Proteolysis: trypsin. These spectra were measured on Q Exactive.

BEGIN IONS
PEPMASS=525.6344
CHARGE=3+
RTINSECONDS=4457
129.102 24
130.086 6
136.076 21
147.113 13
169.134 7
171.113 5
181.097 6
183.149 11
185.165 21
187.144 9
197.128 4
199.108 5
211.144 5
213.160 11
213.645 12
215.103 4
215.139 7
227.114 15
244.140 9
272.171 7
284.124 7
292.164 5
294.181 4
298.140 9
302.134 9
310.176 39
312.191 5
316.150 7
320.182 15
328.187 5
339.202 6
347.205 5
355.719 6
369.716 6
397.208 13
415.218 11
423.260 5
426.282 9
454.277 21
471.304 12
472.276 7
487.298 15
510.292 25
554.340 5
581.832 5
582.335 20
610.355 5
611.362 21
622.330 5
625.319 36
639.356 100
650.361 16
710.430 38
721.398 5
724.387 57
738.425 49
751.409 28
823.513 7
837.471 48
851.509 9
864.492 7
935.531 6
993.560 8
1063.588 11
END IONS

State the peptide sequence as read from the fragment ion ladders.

Converting the precursor at m/z 525.6344 (3+) to neutral mass gives 1573.881 Da.

y series from the C-terminal end, starting value H2O + H+ (19.018):
y1 147.113: +128.095 = K
y2 310.176: +163.063 = Y
y3 423.260: +113.084 = L/I
y4 510.292: +87.032 = S
y5 625.319: +115.027 = D
y6 724.387: +99.068 = V
y7 837.471: +113.084 = L/I
y ion 993.560: +156.089 = a gap (could be R, or G + V, in either order)
From the end of the y ladder to the whole peptide (MH+): 581.33 = unidentified residues

Start at 1.007 (a proton) and follow the b series from the N-terminus:
b2 244.140: +243.133 = a gap (could be D + K, or R + S, in either order)
b4 454.277: +210.137 = a gap (could be L/I + P, in either order)
b5 582.335: +128.058 = Q
b6 639.356: +57.021 = G
b7 738.425: +99.069 = V
b8 851.509: +113.084 = L/I

These singly charged ions give only part of the sequence: [gap 243.133][gap 210.137]QGVLVDSLYK. L is written for L/I.

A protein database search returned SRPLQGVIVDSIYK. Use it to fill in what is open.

243.133: SR, 243.133 by calculation
210.137: PL, 210.137 by calculation
Its calculated mass is 1573.883 Da, and the precursor gives 1573.881.

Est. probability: 99%
Fragment assignments: [(129.102, "y1-H2O"), (130.086, "y1-NH3"), (136.076, "immonium Y"), (147.113, "y1"), (183.149, "internal PL-CO"), (185.165, "internal VI-CO"), (211.144, "internal PL"), (213.160, "internal VI"), (215.103, "internal VD"), (227.114, "b2-NH3"), (244.140, "b2"), (284.124, "internal VDS-H2O"), (292.164, "y2-H2O"), (298.140, "internal DSI-H2O"), (302.134, "internal VDS"), (310.176, "y2"), (316.150, "internal DSI"), (320.182, "b6++"), (328.187, "internal IVD"), (339.202, "internal PLQ"), (369.716, "b7++"), (415.218, "internal IVDS"), (423.260, "y3"), (426.282, "a4"), (454.277, "b4"), (510.292, "y4"), (554.340, "a5"), (582.335, "b5"), (611.362, "a6"), (622.330, "b6-NH3"), (625.319, "y5"), (639.356, "b6"), (710.430, "a7"), (721.398, "b7-NH3"), (724.387, "y6"), (738.425, "b7"), (823.513, "a8"), (837.471, "y7"), (851.509, "b8"), (993.560, "y9")]